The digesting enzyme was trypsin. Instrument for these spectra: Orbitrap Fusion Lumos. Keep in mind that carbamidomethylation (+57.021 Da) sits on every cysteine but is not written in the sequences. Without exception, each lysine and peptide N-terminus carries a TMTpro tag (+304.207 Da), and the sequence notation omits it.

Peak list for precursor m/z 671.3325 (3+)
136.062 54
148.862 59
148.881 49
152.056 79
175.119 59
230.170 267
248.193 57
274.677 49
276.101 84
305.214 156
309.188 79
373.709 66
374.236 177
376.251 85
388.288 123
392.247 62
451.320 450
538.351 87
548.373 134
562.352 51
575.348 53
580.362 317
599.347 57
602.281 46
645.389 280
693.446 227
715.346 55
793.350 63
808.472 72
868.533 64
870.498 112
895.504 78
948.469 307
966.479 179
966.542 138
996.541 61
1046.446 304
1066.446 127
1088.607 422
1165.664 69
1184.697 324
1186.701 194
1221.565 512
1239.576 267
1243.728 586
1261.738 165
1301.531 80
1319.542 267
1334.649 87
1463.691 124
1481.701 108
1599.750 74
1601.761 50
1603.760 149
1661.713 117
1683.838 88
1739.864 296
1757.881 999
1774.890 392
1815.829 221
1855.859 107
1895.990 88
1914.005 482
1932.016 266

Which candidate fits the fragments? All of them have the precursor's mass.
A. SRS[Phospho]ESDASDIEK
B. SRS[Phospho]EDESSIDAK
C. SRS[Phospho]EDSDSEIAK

Answer: A (SRS[Phospho]ESDASDIEK). Matching the b and y ions to the spectrum gives 11 for A, 4 for B and 6 for C.

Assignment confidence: near certain, 98%
Fragment annotation: {"y1": 451.320, "y2": 580.362, "y3": 693.446, "y4": 808.472, "y5": 895.504, "y6": 966.542, "b1": 392.247, "b2^2": 274.677, "b3": 715.346, "b6": 1046.446, "b9": 1319.542, "y2-H2O": 562.352, "b3-H3PO4^2": 309.188, "b4-H3PO4^2": 373.709, "b6-H3PO4": 948.469, "b9-H3PO4": 1221.565, "b9-H2O": 1301.531, "b10-H3PO4": 1334.649, "b11-H3PO4": 1463.691, "cleaved tag": 305.214}